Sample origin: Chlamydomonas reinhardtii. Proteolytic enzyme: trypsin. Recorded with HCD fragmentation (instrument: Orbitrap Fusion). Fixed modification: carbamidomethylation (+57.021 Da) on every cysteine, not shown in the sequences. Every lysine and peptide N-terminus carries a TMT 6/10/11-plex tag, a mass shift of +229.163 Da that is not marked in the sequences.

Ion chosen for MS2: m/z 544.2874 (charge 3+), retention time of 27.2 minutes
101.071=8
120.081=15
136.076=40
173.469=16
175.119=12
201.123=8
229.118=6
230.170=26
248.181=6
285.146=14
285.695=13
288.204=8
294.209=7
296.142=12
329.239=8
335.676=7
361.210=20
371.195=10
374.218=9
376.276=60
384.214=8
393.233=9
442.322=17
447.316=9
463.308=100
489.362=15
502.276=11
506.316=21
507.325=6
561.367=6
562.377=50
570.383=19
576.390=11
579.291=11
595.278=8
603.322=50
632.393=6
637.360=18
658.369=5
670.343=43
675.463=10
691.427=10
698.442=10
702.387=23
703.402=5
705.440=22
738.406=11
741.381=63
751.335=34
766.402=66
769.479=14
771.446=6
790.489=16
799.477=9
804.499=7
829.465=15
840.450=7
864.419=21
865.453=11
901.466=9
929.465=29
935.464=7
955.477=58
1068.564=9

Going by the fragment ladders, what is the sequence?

Precursor m/z = 544.2874, charge = 3+, neutral mass = 1629.840 Da.

Beginning at water plus a proton (19.018), read the y ions from the C-terminus:
y1 175.119: +156.101 = R
y3 374.218: +199.099 = possibly A + Q
y4 502.276: +128.058 = Q
y5 603.322: +101.046 = T
y6 702.387: +99.065 = V
y7 865.453: +163.066 = Y
Subtracting the last y ion from MH+: 765.39 = a gap (residues unknown)

The b-ion series, read from the N-terminus, with a start of 1.007 (one proton):
b1 393.233: +392.226 = Y with the terminal +229.16
b2 506.316: +113.083 = L/I
b3 637.360: +131.044 = M
b4 766.402: +129.042 = E
b5 929.465: +163.063 = Y

So far the sequence reads YLMEYVTQ[gap 199.099]R, with masses in place of the unread parts. Each L may be isoleucine.

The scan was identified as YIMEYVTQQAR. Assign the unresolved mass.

The gap of 199.099 is QA, calculated 199.096.
Calculated mass 1629.839 Da; observed 1629.840 Da.

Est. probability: 99%
Ion assignments: 175.119 y1, 374.218 y3, 502.276 y4, 603.322 y5, 702.387 y6, 865.453 y7, 393.233 b1, 506.316 b2, 637.360 b3, 766.402 b4, 929.465 b5, 738.406 a4, 901.466 a5, 101.071 immonium Q, 136.076 immonium Y, 230.170 cleaved tag